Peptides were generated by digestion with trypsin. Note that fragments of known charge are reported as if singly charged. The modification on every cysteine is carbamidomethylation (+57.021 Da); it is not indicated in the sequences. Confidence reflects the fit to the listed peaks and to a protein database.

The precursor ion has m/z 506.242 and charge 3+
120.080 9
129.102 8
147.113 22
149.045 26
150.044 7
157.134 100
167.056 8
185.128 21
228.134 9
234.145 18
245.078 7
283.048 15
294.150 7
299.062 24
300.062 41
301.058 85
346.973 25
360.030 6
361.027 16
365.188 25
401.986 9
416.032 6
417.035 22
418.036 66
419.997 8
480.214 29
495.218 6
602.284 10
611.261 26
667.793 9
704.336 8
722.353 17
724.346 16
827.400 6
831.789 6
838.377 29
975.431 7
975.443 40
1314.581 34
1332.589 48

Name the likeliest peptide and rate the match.
AIEDIHNLMN(+0.98)MSK
Assignment confidence: 99%

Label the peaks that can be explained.
147.113 -> y1, 234.145 -> y2, 365.188 -> y3, 480.214 -> y4, 611.261 -> y5, 724.346 -> y6, 838.377 -> y7, 975.443 -> y8, 602.284 -> y10(2+), 1332.589 -> y11, 185.128 -> b2, 129.102 -> y1-H2O, 1314.581 -> y11-H2O, 157.134 -> a2, 228.134 -> int(NL), 245.078 -> int(ED), 495.218 -> int(EDIH)